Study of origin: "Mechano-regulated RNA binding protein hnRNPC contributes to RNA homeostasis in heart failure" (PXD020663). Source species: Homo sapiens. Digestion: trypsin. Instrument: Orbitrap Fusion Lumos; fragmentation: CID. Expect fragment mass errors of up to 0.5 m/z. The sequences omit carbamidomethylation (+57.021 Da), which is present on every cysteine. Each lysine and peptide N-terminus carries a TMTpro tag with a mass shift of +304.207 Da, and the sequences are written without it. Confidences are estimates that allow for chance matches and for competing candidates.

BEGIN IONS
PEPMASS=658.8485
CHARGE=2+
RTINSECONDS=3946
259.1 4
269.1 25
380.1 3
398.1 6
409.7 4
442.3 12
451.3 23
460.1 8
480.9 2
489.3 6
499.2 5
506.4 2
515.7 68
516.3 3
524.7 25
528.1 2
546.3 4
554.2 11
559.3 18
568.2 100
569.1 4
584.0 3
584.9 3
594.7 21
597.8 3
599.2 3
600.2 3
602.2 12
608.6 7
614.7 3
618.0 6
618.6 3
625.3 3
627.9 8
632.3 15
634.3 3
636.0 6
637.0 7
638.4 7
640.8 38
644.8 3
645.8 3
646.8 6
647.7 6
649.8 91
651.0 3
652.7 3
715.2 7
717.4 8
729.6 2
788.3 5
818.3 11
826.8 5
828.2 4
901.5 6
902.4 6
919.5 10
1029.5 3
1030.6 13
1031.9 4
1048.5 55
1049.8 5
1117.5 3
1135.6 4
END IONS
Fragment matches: y2 at 269.1, y3 at 398.1, y4 at 499.2, y5 at 600.2, y6 at 715.2, y7 at 828.2, b2 at 489.3, b3 at 602.2, b4 at 717.4, b5 at 818.3, b6 at 919.5, b7 at 1048.5, b8 at 1135.6, y3-H2O at 380.1, b6-H2O at 901.5, b7-H2O at 1030.6, b8-H2O at 1117.5, p-H2O 2+ at 649.8
Candidate peptides: {"AIIDTTESY": 0.99}
Elemental formula: C52[13C]7H94N10[15N]2O21
Theoretical neutral mass: 1315.6832 Da
Intensity explained: 36%
Measured neutral mass: 1315.682 Da